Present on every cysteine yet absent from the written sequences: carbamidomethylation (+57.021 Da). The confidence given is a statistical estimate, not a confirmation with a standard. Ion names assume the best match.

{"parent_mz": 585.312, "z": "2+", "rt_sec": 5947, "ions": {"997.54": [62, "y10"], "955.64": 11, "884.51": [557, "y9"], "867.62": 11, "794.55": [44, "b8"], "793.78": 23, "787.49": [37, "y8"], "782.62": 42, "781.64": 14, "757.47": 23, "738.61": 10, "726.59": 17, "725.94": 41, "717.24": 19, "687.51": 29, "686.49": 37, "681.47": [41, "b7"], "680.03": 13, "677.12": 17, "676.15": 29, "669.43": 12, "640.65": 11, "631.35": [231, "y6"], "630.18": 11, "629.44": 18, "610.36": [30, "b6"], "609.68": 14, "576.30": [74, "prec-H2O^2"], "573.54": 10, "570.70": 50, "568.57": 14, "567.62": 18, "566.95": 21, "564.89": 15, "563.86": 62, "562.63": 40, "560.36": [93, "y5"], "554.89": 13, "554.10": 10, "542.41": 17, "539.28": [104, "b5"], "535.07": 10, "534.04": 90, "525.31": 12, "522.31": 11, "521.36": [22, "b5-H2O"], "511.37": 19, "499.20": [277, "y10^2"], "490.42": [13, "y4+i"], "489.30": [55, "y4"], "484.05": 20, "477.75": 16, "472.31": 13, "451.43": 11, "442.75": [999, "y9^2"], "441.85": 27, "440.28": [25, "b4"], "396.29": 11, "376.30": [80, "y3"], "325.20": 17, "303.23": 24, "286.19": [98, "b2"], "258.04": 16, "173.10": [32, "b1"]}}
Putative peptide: (+43.01)-ELPGVAALNDK
How sure: strong
Close rivals: n/a
PTMs: carbamylation on the N-terminus | Matched intensity: 75% | Cleavages seen: 8 of 10 | Taxon: Bacillus subtilis | Neutral mass: 1168.609 Da | Stretches of unproven order: N9-K11

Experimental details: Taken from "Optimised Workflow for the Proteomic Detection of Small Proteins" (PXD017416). Taxon: Bacillus subtilis subsp. subtilis str. 168. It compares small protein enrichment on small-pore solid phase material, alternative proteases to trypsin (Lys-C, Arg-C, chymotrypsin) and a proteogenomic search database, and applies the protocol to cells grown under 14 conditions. Conditions of this sample: strain: 168 trp+; material: cells; extract: Lys-C digest; method: LTQ Orbitrap Elite, CID. The digesting enzyme was trypsin. These are CID spectra. The fragment scans are low resolution (about ±0.5 m/z).